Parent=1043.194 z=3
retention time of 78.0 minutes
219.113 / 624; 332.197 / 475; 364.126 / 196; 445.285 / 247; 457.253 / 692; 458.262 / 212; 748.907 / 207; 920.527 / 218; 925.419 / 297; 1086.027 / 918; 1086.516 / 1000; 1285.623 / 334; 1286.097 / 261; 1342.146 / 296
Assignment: AFIILNDGIPIIYAGQEQHYAGGNDPANR
Certainty: 0.60
Close rivals: none in contention
Measured neutral mass: 3126.560 Da
Fragment annotation:
219.113 / 624 = b2; 332.197 / 475 = b3; 364.126 / 196 = unknown; 445.285 / 247 = b4; 457.253 / 692 = y4; 458.262 / 212 = unknown; 748.907 / 207 = unknown; 920.527 / 218 = unknown; 925.419 / 297 = unknown; 1086.027 / 918 = y20²⁺; 1086.516 / 1000 = unknown; 1285.623 / 334 = y24²⁺; 1286.097 / 261 = unknown; 1342.146 / 296 = y25²⁺

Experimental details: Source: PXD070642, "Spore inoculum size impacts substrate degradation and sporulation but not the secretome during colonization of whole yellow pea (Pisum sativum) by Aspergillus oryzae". The study covers Lathyrus oleraceus and Aspergillus oryzae RIB40. Sample details: material: aqueous extract of colonized pea; time: 7 days; medium: whole yellow pea (solid-state fermentation). Proteins were cut into peptides with trypsin. Instrument used: Orbitrap Exploris 480.